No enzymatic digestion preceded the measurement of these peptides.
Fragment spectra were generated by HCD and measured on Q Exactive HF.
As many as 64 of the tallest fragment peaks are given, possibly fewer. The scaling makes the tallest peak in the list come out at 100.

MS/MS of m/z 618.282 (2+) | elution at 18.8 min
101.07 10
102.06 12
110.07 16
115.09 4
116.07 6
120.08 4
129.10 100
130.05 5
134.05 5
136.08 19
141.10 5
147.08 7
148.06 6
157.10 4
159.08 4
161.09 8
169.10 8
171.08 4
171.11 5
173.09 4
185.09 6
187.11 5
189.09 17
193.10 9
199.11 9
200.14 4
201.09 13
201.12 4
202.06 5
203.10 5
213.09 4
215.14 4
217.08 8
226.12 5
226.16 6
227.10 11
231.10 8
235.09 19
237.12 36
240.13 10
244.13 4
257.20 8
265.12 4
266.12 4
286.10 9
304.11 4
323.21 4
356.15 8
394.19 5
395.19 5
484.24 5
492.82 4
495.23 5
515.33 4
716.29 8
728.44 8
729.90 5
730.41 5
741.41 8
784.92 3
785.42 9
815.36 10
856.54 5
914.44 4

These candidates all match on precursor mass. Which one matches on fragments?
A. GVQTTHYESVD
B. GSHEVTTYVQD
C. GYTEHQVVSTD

Answer: C
Matched b and y ions per candidate: 3 for A, 1 for B and 5 for C.

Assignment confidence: 98%
Fragment annotation: 101.07 [imm(Q)], 102.06 [imm(E)], 110.07 [imm(H)], 134.05 [y1], 136.08 [imm(Y)], 193.10 [a2], 217.08 [y2-H2O], 235.09 [y2], 304.11 [y3-H2O], 716.29 [b6], 815.36 [b7], 914.44 [b8]